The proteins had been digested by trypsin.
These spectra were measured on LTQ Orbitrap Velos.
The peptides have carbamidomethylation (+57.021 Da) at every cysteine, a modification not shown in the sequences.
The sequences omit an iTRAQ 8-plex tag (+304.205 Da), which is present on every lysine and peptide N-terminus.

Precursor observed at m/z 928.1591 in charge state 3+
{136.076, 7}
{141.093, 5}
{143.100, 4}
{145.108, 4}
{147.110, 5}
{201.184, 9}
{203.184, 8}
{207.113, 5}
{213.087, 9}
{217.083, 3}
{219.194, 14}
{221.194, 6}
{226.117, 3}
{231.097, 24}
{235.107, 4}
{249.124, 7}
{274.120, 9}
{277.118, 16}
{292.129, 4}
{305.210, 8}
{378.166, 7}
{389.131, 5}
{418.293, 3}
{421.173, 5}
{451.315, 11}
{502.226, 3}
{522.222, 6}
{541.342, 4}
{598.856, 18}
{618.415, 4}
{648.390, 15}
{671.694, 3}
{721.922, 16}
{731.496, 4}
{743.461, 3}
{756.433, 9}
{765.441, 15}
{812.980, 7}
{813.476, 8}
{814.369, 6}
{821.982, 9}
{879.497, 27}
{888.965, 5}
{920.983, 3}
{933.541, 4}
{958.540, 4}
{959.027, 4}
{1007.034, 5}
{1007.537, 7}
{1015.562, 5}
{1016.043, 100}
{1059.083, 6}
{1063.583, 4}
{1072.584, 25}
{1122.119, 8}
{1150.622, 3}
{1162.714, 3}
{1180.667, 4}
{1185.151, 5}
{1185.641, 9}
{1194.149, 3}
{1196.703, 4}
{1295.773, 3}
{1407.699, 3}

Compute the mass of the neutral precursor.
Applying (m/z − 1.00728) × 3 yields 2781.455 Da.

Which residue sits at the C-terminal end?
That is threonine (T).

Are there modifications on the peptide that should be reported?
No modifications to list.

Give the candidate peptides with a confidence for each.
GSSKIDVFSIDTGDIVGSFET (near certain)

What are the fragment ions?
int(FS-CO): 207.113
int(DT): 217.083
y2-H2O: 231.097
int(FS): 235.107
int(FE-CO): 249.124
int(GSF-H2O): 274.120
int(FE): 277.118
int(GSF): 292.129
cleaved tag: 305.210
y3-H2O: 378.166
int(DTGD): 389.131
int(GSFE): 421.173
y5-H2O: 522.222
b5 2+: 541.342
b6 2+: 598.856
b7 2+: 648.390
b8 2+: 721.922
b9-H2O 2+: 756.433
b9 2+: 765.441
b10-H2O 2+: 812.980
b10-NH3 2+: 813.476
b10 2+: 821.982
b11 2+: 879.497
b14-H2O 2+: 1007.034
b14-NH3 2+: 1007.537
b14 2+: 1016.043
b15-H2O 2+: 1063.583
b15 2+: 1072.584
b16 2+: 1122.119
b17 2+: 1150.622
b18-H2O 2+: 1185.151
b18-NH3 2+: 1185.641
b18 2+: 1194.149
b6: 1196.703
b7: 1295.773

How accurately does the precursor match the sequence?
Error in ppm: +0.8 (calculated m/z 928.1584).

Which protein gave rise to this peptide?
Iron starvation induced protein (ISIP1, B7GA90), residues 102 to 122.